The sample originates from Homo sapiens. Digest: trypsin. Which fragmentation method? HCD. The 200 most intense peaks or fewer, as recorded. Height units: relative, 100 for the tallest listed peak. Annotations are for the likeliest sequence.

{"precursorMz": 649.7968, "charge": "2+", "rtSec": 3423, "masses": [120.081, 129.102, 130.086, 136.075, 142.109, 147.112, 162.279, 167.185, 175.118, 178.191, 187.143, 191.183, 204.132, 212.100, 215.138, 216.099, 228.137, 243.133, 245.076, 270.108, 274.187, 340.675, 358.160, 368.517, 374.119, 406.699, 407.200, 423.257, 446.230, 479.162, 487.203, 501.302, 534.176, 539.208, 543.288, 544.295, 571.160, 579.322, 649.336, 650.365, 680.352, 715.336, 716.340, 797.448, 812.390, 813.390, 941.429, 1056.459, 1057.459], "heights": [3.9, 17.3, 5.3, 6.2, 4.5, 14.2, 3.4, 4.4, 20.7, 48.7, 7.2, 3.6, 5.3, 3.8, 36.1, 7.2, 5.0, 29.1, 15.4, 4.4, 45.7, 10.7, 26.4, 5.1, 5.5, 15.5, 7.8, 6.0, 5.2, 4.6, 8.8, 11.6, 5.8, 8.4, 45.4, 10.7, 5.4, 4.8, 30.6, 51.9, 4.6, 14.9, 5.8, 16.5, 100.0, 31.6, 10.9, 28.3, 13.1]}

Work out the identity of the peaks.
175.118 y1 | 274.187 y2 | 543.288 y5 | 715.336 y7 | 812.390 y8 | 406.699 y8^2+ | 941.429 y9 | 1056.459 y10 | 243.133 b2 | 358.160 b3 | 487.203 b4 | 215.138 a2 | 245.076 int. ED | 270.108 int. PGD | 374.119 int. EDE | 539.208 int. PGDGPD | 407.200 y8^2+ isotope | 544.295 y5 isotope | 716.340 y7 isotope | 813.390 y8 isotope | 1057.459 y10 isotope

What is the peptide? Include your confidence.
IEDEPGDGPDVR (99%)

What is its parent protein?
P antigen family member 2 (PAGE2, Q7Z2X7), residues 80 to 91; it is shared, with other genes numbering 1.

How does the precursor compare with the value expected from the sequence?
Theoretical m/z = 649.7966, thus error = +0.3 ppm.